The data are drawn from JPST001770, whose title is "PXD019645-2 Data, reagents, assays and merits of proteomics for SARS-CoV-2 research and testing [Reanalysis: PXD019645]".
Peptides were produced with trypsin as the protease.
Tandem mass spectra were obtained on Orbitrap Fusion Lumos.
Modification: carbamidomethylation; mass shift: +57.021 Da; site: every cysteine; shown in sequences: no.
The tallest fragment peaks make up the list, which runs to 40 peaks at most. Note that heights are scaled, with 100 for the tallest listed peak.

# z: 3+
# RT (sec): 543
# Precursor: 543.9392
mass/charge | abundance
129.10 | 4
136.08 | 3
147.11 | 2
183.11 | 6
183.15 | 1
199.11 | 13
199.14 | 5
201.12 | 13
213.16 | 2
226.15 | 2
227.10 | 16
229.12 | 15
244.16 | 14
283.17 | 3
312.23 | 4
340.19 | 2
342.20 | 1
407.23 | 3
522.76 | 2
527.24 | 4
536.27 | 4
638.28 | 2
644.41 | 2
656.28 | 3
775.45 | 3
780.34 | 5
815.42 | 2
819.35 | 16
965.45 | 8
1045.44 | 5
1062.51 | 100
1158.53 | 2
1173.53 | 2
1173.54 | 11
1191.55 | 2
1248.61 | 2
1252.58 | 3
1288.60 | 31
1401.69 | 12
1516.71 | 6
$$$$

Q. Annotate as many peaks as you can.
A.
y1: 147.11
y2: 244.16
y3: 407.23
y4: 536.27
y6: 780.34
y8: 965.45
y9: 1062.51
y10: 1191.55
y11: 1288.60
y12: 1401.69
y13: 1516.71
b2: 229.12
b3: 342.20
y1-H2O: 129.10
y2-H2O: 226.15
y9-H2O++: 522.76
y10-H2O: 1173.54
a2: 201.12
internal PE-CO: 199.11
internal PE: 227.10
internal PGK: 283.17
internal LPE: 340.19
internal PGKED: 527.24
internal PGKEDE: 656.28
immonium Y: 136.08

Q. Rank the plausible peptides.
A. LDLPEPGKEDEYPK
Estimated confidence: 99%

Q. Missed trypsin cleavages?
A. Yes, 1: after K8.

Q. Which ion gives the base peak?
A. The peak at m/z 1062.51 is the ion y9, which here means the last 9 residues (PGKEDEYPK), charge 1+.

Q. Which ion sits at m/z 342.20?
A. That peak, m/z 342.20, is b3: the first 3 residues (LDL), charge 1+.